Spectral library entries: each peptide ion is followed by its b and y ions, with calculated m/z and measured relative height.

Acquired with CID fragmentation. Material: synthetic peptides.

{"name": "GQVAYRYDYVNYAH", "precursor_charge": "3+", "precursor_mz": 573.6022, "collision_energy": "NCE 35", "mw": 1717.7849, "ms2": [[186.087,155,"b(2)"],[285.156,155,"b(3)"],[302.148,14,"y(5)²⁺"],[356.193,42,"b(4)"],[383.680,28,"y(6)²⁺"],[390.177,14,"y(3)"],[477.227,56,"b(8)²⁺"],[504.220,169,"y(4)"],[558.759,98,"b(9)²⁺"],[600.775,56,"y(9)²⁺"],[603.289,113,"y(5)"],[608.293,141,"b(10)²⁺"],[682.307,267,"y(10)²⁺"],[717.826,999,"y(11)²⁺"],[746.846,14,"b(12)²⁺"],[766.352,70,"y(6)"],[767.360,929,"y(12)²⁺"],[881.379,14,"y(7)"],[953.448,14,"b(8)"]]}

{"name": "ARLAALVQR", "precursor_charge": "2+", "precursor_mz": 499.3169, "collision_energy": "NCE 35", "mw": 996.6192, "ms2": [[175.119,437,"y(1)"],[228.146,312,"b(2)"],[298.698,62,"b(6)²⁺"],[303.178,156,"y(2)"],[329.206,31,"y(6)²⁺"],[341.230,156,"b(3)"],[348.232,62,"b(7)²⁺"],[385.748,343,"y(7)²⁺"],[402.246,281,"y(3)"],[412.267,187,"b(4)"],[463.798,187,"y(8)²⁺"],[483.304,312,"b(5)"],[515.330,250,"y(4)"],[586.367,437,"y(5)"],[596.388,562,"b(6)"],[657.404,624,"y(6)"],[695.456,687,"b(7)"],[770.488,999,"y(7)"],[823.515,718,"b(8)"]]}

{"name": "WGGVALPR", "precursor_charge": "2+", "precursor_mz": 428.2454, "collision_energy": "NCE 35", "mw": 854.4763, "ms2": [[175.119,90,"y(1)"],[228.650,30,"y(4)²⁺"],[244.108,140,"b(2)"],[272.172,190,"y(2)"],[301.130,130,"b(3)"],[306.695,10,"y(6)²⁺"],[335.206,20,"y(7)²⁺"],[385.256,270,"y(3)"],[400.198,669,"b(4)"],[456.293,999,"y(4)"],[471.235,120,"b(5)"],[555.361,130,"y(5)"],[584.319,130,"b(6)"],[612.383,320,"y(6)"],[669.404,220,"y(7)"],[681.372,20,"b(7)"]]}

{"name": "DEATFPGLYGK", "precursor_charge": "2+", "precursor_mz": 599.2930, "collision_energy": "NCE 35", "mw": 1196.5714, "ms2": [[204.134,50,"y(2)"],[245.077,360,"b(2)"],[316.114,230,"b(3)"],[367.198,140,"y(3)"],[417.162,330,"b(4)"],[477.258,60,"y(9)²⁺"],[480.282,10,"y(4)"],[537.303,70,"y(5)"],[564.230,200,"b(5)"],[634.356,999,"y(6)"],[661.283,30,"b(6)"],[781.424,739,"y(7)"],[831.388,100,"b(8)"],[882.472,539,"y(8)"],[953.509,569,"y(9)"],[994.452,120,"b(9)"],[1051.473,20,"b(10)"]]}

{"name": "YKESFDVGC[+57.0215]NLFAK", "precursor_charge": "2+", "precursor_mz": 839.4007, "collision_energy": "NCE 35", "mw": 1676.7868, "ms2": [[292.166,160,"b(2)"],[365.218,150,"y(3)"],[421.208,190,"b(3)"],[463.716,10,"b(8)²⁺"],[478.302,50,"y(4)"],[508.240,50,"b(4)"],[592.345,70,"y(5)"],[629.300,10,"y(11)²⁺"],[655.309,210,"b(5)"],[657.295,20,"b(11)²⁺"],[693.822,40,"y(12)²⁺"],[730.829,30,"b(12)²⁺"],[752.376,210,"y(6)"],[757.869,200,"y(13)²⁺"],[766.348,40,"b(13)²⁺"],[770.336,559,"b(6)"],[809.397,999,"y(7)"],[869.404,390,"b(7)"],[908.466,799,"y(8)"],[926.425,90,"b(8)"],[1023.493,629,"y(9)"],[1086.456,50,"b(9)"],[1170.561,330,"y(10)"],[1200.499,40,"b(10)"],[1257.593,699,"y(11)"],[1313.583,120,"b(11)"],[1386.636,749,"y(12)"],[1460.651,180,"b(12)"],[1531.689,120,"b(13)"]]}

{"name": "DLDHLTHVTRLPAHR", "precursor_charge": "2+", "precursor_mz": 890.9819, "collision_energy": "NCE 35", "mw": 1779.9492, "ms2": [[480.268,30,"y(4)"],[481.204,20,"b(4)"],[593.352,20,"y(5)"],[594.288,20,"b(5)"],[650.883,20,"y(11)²⁺"],[719.413,999,"y(12)²⁺"],[776.926,30,"y(13)²⁺"],[803.926,30,"b(14)²⁺"],[832.395,10,"b(7)"],[833.468,260,"y(14)²⁺"],[931.463,10,"b(8)"],[1188.612,20,"b(10)"],[1301.696,20,"b(11)"],[1606.845,60,"b(14)"]]}

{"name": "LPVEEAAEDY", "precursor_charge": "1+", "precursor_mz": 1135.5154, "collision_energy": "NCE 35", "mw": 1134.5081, "ms2": [[439.255,30,"b(4)"],[568.225,100,"y(5)"],[639.335,170,"b(6)"],[697.268,20,"y(6)"],[710.372,210,"b(7)"],[826.310,50,"y(7)"],[839.415,420,"b(8)"],[954.441,999,"b(9)"],[1022.431,40,"y(9)"]]}

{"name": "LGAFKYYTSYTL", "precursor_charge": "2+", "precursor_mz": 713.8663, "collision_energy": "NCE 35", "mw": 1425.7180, "ms2": [[233.150,190,"y(2)"],[242.150,40,"b(3)"],[389.218,70,"b(4)"],[396.213,60,"y(3)"],[483.245,50,"y(4)"],[516.263,30,"b(9)²⁺"],[517.313,130,"b(5)"],[584.293,240,"y(5)"],[593.295,30,"y(9)²⁺"],[597.795,110,"b(10)²⁺"],[628.814,40,"y(10)²⁺"],[648.319,999,"b(11)²⁺"],[657.324,30,"y(11)²⁺"],[680.377,150,"b(6)"],[747.356,80,"y(6)"],[843.440,400,"b(7)"],[910.419,80,"y(7)"],[944.488,260,"b(8)"],[1031.520,230,"b(9)"],[1038.514,100,"y(8)"],[1185.583,50,"y(9)"],[1194.583,599,"b(10)"],[1256.620,20,"y(10)"],[1295.631,40,"b(11)"],[1313.641,20,"y(11)"]]}

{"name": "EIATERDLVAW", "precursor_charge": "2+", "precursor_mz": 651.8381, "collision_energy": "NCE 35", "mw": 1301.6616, "ms2": [[205.097,360,"y(1)"],[243.134,30,"b(2)"],[276.134,739,"y(2)"],[314.171,20,"b(3)"],[375.203,90,"y(3)"],[415.219,10,"b(4)"],[464.740,10,"b(8)²⁺"],[488.287,40,"y(4)"],[495.256,10,"y(8)²⁺"],[514.275,70,"b(9)²⁺"],[530.775,40,"y(9)²⁺"],[544.261,30,"b(5)"],[549.793,410,"b(10)²⁺"],[603.314,20,"y(5)"],[700.362,40,"b(6)"],[759.415,70,"y(6)"],[815.389,20,"b(7)"],[888.457,60,"y(7)"],[928.473,210,"b(8)"],[989.505,80,"y(8)"],[1027.542,999,"b(9)"],[1060.542,150,"y(9)"],[1098.579,749,"b(10)"]]}

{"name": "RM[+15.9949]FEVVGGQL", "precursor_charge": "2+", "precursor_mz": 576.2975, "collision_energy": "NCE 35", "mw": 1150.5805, "ms2": [[260.160,60,"y(2)"],[304.144,20,"b(2)"],[317.182,40,"y(3)"],[374.203,290,"y(4)"],[389.699,10,"b(6)²⁺"],[418.210,70,"b(7)²⁺"],[446.721,240,"b(8)²⁺"],[451.212,30,"b(3)"],[473.272,320,"y(5)"],[510.750,789,"b(9)²⁺"],[679.323,460,"b(5)"],[701.383,10,"y(7)"],[778.392,999,"b(6)"],[835.413,160,"b(7)"],[848.451,10,"y(8)"],[892.435,120,"b(8)"],[1020.493,50,"b(9)"]]}

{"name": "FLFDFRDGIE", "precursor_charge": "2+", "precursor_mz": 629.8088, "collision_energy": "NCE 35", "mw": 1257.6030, "ms2": [[261.145,240,"y(2)"],[295.151,80,"y(5)²⁺"],[318.166,10,"y(3)"],[408.228,110,"b(3)"],[413.716,10,"b(6)²⁺"],[426.198,20,"y(7)²⁺"],[433.193,40,"y(4)"],[471.229,10,"b(7)²⁺"],[499.733,220,"y(8)²⁺"],[523.255,90,"b(4)"],[556.275,180,"y(9)²⁺"],[589.294,120,"y(5)"],[670.324,30,"b(5)"],[736.362,180,"y(6)"],[826.425,100,"b(6)"],[851.389,350,"y(7)"],[941.452,30,"b(7)"],[998.458,999,"y(8)"],[1111.557,230,"b(9)"]]}

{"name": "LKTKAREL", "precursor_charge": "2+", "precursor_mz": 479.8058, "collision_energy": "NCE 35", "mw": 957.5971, "ms2": [[242.186,210,"b(2)"],[343.234,50,"b(3)"],[349.737,30,"b(6)²⁺"],[359.216,60,"y(6)²⁺"],[414.259,160,"b(7)²⁺"],[417.246,40,"y(3)"],[423.264,430,"y(7)²⁺"],[471.329,999,"b(4)"],[488.283,140,"y(4)"],[542.366,10,"b(5)"],[616.378,200,"y(5)"],[698.467,20,"b(6)"],[717.425,829,"y(6)"],[845.520,10,"y(7)"]]}